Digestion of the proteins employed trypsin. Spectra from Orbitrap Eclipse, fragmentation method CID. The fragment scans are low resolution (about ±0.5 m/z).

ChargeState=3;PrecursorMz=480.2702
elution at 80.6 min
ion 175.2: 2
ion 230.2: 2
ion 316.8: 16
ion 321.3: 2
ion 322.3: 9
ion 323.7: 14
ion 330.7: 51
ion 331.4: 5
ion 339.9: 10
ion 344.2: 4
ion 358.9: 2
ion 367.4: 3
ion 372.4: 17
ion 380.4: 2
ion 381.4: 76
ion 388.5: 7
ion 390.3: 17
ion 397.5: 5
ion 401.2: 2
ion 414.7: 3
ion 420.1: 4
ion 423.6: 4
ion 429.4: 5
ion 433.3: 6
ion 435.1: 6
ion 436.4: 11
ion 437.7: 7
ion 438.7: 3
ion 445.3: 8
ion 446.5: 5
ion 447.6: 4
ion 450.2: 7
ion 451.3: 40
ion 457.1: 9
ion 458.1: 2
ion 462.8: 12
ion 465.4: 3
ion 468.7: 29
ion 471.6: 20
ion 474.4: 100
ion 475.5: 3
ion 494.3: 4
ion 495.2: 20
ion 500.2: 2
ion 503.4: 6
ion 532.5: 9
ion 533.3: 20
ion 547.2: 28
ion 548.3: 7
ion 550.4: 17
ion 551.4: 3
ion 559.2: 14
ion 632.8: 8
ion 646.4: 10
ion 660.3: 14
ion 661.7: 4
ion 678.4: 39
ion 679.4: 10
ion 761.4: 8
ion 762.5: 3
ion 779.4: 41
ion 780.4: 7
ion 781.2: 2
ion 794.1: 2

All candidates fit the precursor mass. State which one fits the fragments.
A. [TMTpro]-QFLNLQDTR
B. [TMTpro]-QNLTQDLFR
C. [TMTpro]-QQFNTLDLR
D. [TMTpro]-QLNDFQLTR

Answer: B, [TMTpro]-QNLTQDLFR. Matched b and y ions stand at 5 for A, 14 for B, 3 for C and 7 for D.

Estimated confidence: very strong
Fragment assignments:
y1 +R	175.2
y2 +F	322.3
y4 +DL	550.4
y5 +Q	678.4
y5++	339.9
y6 +T	779.4
y6++	390.3
b1 +[TMTpro]-Q	433.3
b2 +N	547.2
b3 +L	660.3
b4++ +T	381.4
b5++ +Q	445.3
b7++ +DL	559.2
y4-NH3	533.3
b4-H2O++	372.4
b5-H2O++	436.4
b3++ or y5-H2O++	330.7
p-H2O+++	474.4
b2 isotope	548.3
y4 isotope	551.4
y5 isotope	679.4
y6 isotope	780.4